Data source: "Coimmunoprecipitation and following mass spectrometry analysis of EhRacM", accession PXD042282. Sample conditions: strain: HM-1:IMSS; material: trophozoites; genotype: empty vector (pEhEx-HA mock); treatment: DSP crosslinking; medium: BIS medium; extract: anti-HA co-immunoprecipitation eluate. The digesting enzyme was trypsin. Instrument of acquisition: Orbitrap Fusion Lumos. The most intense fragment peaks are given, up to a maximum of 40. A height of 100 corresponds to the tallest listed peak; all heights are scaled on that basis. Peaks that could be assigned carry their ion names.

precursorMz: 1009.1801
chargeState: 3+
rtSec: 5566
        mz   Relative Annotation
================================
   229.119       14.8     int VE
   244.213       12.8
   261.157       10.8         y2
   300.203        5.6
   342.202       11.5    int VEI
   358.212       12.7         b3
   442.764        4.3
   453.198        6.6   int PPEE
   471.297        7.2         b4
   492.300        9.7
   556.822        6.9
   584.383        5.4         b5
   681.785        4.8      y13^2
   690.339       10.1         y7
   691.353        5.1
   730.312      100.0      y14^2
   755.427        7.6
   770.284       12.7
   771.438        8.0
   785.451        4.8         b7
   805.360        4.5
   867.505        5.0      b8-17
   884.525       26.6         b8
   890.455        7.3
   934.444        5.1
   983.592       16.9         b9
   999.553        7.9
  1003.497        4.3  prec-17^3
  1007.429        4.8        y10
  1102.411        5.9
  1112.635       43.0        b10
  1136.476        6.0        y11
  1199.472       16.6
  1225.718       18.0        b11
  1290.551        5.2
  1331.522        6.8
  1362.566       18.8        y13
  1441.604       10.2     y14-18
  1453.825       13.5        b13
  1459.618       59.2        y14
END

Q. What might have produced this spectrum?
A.
  LPFLISNVVEILDLPPEESDDGSGLDNK	98%